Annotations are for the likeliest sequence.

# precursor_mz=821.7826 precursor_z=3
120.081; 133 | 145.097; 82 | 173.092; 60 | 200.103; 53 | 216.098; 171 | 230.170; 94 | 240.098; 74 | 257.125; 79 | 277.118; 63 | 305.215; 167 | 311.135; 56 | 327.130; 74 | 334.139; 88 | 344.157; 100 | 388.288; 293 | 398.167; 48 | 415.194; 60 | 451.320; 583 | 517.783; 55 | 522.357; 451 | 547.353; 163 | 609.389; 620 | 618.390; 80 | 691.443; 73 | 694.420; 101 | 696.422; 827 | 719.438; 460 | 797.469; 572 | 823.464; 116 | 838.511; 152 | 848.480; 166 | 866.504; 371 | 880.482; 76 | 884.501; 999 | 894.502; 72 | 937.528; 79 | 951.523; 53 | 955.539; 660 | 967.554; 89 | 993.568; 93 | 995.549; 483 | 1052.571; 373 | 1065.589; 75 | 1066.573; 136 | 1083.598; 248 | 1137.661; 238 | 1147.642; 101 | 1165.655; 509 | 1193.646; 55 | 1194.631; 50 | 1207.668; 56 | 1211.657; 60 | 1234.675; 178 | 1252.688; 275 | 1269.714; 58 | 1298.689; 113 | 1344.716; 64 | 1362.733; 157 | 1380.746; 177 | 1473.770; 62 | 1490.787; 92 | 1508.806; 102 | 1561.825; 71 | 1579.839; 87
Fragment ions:
451.320,y1 +K[TMTpro]
522.357,y2 +A
609.389,y3 +S
696.422,y4 +S
797.469,y5 +T
884.501,y6 +S
955.539,y7 +A
1083.598,y8 +Q
1211.657,y9 +Q
1298.689,y10 +S
173.092,b2 +TA
719.438,b4 +NK[TMTpro]
866.504,b5 +F
995.549,b6 +E
1052.571,b7 +G
1165.655,b8 +L
1252.688,b9 +S
1380.746,b10 +Q
1508.806,b11 +Q
1579.839,b12 +A
937.528,y7-H2O
1065.589,y8-H2O
1066.573,y8-NH3
1193.646,y9-H2O
1194.631,y9-NH3
517.783,b7-H2O^2+
1147.642,b8-H2O
1234.675,b9-H2O
1362.733,b10-H2O
1490.787,b11-H2O
1561.825,b12-H2O
145.097,a2
691.443,a4
838.511,a5
967.554,a6
1137.661,a8
200.103,int(QA)
216.098,int(SQ)
257.125,int(QQ)
277.118,int(FE)
334.139,int(FEG)
344.157,int(SQQ)
415.194,int(SQQA)
547.353,int(NK[TMTpro])
618.390,int(ANK[TMTpro])
694.420,int(NK[TMTpro]F)
823.464,int(NK[TMTpro]FE)
120.081,immonium F
305.215,tag ion
Proposed peptides: {"TANK[TMTpro]FEGLSQQASTSSAK[TMTpro]": "99%"}
Modifications: a TMTpro tag on K4 and a TMTpro tag on K18
Theoretical neutral mass: 2462.3262 Da
Mass error: -0.1 ppm
Bond coverage: 15 of 17
Residues whose order the peaks leave open: T1-A2, N3-K4

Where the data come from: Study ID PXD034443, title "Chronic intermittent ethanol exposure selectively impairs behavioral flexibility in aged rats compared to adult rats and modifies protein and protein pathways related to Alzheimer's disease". The sample under study is from Rattus norvegicus. Conditions of this sample: material: hippocampus; time: young adult (8 weeks old at start); tmt mix: ethanol gavage and water gavage rats; fraction: 3. The proteins were cleaved with trypsin. Instrument used: Q Exactive HF.